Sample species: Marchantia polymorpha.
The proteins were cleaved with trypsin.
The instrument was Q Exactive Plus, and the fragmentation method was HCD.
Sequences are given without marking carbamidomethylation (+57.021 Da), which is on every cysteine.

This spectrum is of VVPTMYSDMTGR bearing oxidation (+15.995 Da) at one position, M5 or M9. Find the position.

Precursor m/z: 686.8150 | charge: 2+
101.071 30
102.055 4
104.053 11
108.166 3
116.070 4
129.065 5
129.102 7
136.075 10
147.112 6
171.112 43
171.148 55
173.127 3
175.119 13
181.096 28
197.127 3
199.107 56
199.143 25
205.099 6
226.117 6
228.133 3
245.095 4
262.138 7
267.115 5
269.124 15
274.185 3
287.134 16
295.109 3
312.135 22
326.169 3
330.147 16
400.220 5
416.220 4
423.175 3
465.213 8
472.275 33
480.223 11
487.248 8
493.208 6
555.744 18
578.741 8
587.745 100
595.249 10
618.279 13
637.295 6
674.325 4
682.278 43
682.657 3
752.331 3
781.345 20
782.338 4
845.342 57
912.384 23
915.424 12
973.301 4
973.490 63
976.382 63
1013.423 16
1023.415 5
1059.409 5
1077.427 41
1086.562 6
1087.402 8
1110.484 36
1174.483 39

So it is M9: VVPTMYSDM[Oxidation]TGR. Ion(s) y4 at 480.223, y6 at 682.278 and y7 at 845.342: match for M9, no match for M5.

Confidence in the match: 0.99
Ions assigned:
175.12	y1 +R
480.22	y4 +M[Oxidation]TG
595.25	y5 +D
682.28	y6 +S
845.34	y7 +Y
423.18	y7^2
976.38	y8 +M
1077.43	y9 +T
1174.48	y10 +P
587.75	y10^2
199.14	b2 +VV
416.22	y4-64
618.28	y6-64
781.35	y7-64
912.38	y8-64
1059.41	y9-18
1110.48	y10-64
555.74	y10-64^2
578.74	y10-18^2
171.15	a2
171.11	PT-28 internal
181.10	PT-18 internal
197.13	VP internal
199.11	PT internal
267.12	MY-28 internal
295.11	MY internal
312.14	PTM-18 internal
330.15	PTM internal
493.21	PTMY internal
104.05	Imm-M
136.08	Imm-Y